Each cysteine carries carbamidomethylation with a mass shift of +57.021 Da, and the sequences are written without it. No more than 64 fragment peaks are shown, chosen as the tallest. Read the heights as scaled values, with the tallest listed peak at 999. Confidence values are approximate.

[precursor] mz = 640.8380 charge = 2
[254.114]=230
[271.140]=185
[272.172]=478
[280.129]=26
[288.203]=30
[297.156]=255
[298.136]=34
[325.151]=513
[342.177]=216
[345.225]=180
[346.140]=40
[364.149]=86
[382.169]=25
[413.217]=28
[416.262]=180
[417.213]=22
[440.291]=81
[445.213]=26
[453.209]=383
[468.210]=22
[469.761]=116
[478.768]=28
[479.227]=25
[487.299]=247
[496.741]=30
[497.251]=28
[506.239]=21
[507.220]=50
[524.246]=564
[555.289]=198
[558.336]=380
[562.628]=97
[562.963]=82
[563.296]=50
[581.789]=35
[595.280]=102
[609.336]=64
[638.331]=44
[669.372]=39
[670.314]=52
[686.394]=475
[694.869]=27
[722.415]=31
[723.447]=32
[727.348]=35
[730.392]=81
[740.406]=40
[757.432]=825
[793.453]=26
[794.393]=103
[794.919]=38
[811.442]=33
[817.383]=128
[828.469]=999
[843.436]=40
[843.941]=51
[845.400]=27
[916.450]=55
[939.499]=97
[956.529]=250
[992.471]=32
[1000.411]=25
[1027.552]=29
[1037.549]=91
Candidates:
- (pyro)-QAAAQAAQAAAGLR [99%]
PTMs: cyclisation to pyroglutamate on the N-terminus
Molecular formula: C53H89N19O18
Intensity explained: 71%
Neutral mass: 1279.661 Da
Identified fragments:
[254.114]=230 "b3"
[271.140]=185 "int(AAQ)"
[272.172]=478 "?"
[280.129]=26 "?"
[288.203]=30 "y2"
[297.156]=255 "a4"
[298.136]=34 "?"
[325.151]=513 "b4"
[342.177]=216 "int(AAAQ)"
[345.225]=180 "y3"
[346.140]=40 "?"
[364.149]=86 "?"
[382.169]=25 "?"
[413.217]=28 "?"
[416.262]=180 "y4"
[417.213]=22 "?"
[440.291]=81 "?"
[445.213]=26 "?"
[453.209]=383 "b5"
[468.210]=22 "?"
[469.761]=116 "?"
[478.768]=28 "y10(2+)"
[479.227]=25 "?"
[487.299]=247 "y5"
[496.741]=30 "?"
[497.251]=28 "?"
[506.239]=21 "b6-18"
[507.220]=50 "b6-17"
[524.246]=564 "b6"
[555.289]=198 "?"
[558.336]=380 "y6"
[562.628]=97 "?"
[562.963]=82 "?"
[563.296]=50 "?"
[581.789]=35 "?"
[595.280]=102 "b7"
[609.336]=64 "?"
[638.331]=44 "?"
[669.372]=39 "y7-17"
[670.314]=52 "?"
[686.394]=475 "y7"
[694.869]=27 "?"
[722.415]=31 "?"
[723.447]=32 "?"
[727.348]=35 "?"
[730.392]=81 "?"
[740.406]=40 "y8-17"
[757.432]=825 "y8"
[793.453]=26 "?"
[794.393]=103 "?"
[794.919]=38 "?"
[811.442]=33 "y9-17"
[817.383]=128 "?"
[828.469]=999 "y9"
[843.436]=40 "?"
[843.941]=51 "?"
[845.400]=27 "?"
[916.450]=55 "?"
[939.499]=97 "y10-17"
[956.529]=250 "y10"
[992.471]=32 "?"
[1000.411]=25 "?"
[1027.552]=29 "?"
[1037.549]=91 "?"
Probable second peptide in the scan: EAYVFDPADPR/2 at m/z 640.30, with y2 (272.17), b3 (364.15), y5 (555.29), y6 (670.31), y7 (817.38), y8 (916.45)

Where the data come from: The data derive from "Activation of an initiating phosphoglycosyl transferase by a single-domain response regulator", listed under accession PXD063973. The sample material stems from Myxococcus xanthus DK 1622. The study asks how the phosphorylated single-domain response regulator EpsW activates exopolysaccharide biosynthesis in Myxococcus xanthus. It compares whole-cell proteomes of an epsW deletion mutant and wild type, and uses MiniTurbo proximity labelling (mTurbo-EpsW versus an sfGFP-mTurbo control) in wild type, difE and difD difG mutant backgrounds to find EpsW interaction partners. Cells grown exponentially in 1% CTT broth; whole-cell SLS lysis, trypsin digest and DIA, or biotin labelling, streptavidin pull-down and on-bead digest with DDA; nanoLC C18, Orbitrap Exploris 480, HCD. Cleavage enzyme: trypsin. Note that the data were acquired on Orbitrap Exploris 480 with HCD fragmentation.